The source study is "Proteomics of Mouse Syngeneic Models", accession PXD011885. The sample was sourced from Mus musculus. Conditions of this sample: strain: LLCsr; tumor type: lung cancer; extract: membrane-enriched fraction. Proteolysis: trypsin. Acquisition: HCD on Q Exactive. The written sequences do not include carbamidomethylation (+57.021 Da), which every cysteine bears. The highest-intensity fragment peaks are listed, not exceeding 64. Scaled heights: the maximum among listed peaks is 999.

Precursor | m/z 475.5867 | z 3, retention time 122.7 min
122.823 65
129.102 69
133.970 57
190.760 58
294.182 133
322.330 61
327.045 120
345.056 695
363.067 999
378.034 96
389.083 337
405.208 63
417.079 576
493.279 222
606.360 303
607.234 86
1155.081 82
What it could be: {"SNEFEIVLAQFK": "high, 90%"}
PTMs: none | Formula: C66H101N15O20 | Monoisotopic mass: 1423.7347 Da | Mass error: +2.5 ppm | Explained intensity: 22% | Bond coverage: 4 of 11 | Protein match: Nesprin-2 (Syne2, Q6ZWQ0) | Order not shown by the fragments: S1-E5, I6-V7, A9-Q10, F11-K12
Peak identities: 606.360 is y5 | 493.279 is y4 | 294.182 is y2 | 607.234 is b5 | 129.102 is y1-H2O | 405.208 is y3-NH3